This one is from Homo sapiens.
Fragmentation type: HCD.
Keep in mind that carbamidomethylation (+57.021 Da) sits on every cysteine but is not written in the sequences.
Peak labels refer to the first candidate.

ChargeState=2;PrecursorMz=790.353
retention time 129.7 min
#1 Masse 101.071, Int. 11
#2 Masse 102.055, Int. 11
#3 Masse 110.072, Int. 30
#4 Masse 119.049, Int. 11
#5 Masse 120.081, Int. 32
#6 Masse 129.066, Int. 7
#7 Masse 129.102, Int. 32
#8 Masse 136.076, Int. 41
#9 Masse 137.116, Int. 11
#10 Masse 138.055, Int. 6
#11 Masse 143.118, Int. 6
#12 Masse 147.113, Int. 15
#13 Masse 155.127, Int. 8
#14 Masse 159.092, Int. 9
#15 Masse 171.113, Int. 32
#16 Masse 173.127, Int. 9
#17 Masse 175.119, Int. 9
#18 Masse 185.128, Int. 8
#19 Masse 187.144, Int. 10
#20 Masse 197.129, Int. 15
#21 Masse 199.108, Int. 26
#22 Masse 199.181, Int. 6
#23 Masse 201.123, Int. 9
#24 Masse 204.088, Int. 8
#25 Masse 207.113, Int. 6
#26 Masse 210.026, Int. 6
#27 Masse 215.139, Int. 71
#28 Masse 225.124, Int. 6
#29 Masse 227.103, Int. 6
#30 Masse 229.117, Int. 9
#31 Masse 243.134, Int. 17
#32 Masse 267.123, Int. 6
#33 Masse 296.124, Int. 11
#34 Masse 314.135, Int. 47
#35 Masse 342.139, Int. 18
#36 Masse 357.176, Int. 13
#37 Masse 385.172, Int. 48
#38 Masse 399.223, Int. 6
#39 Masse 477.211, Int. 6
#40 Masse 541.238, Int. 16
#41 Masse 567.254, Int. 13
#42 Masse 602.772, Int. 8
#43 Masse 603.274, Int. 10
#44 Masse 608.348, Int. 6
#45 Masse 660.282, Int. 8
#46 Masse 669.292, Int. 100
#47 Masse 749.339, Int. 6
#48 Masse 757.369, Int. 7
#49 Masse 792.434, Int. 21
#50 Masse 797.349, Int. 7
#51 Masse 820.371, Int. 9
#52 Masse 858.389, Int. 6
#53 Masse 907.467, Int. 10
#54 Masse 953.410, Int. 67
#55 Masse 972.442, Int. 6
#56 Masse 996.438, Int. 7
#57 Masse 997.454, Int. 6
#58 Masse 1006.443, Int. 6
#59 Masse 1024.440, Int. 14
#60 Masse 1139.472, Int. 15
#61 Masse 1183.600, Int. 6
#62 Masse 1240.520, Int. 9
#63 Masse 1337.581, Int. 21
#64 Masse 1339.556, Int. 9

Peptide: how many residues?
It has 14 residues.

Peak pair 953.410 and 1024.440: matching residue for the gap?
The residue matching the gap of 71.030 is alanine (A), residue mass 71.037.

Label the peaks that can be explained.
342.14,y3
541.24,y5
953.41,y8
477.21,y8^2
1024.44,y9
1139.47,y10
1240.52,y11
1337.58,y12
669.29,y12^2
243.13,b2
1006.44,y9-18
660.28,y12-18^2
225.12,b2-18
102.06,a1
215.14,a2
171.11,PT-28 internal
199.11,PT internal
296.12,PTD-18 internal
314.14,PTD internal
385.17,PTDA internal
749.34,PWEAQH internal
101.07,Imm-Q
110.07,Imm-H
159.09,Imm-W

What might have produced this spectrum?
EIPTDAPWEAQHAD (very strong)

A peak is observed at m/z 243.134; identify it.
The annotation at m/z 243.134 is b2, which stands for the first 2 residues (EI), charge 1+.

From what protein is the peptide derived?
Amine oxidase [flavin-containing] A (MAOA, P21397), residues 137 to 150.

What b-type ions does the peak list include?
b2.

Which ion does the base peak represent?
The peak at m/z 669.292 is the ion y12^2, which here means the last 12 residues (PTDAPWEAQHAD), charge 2+.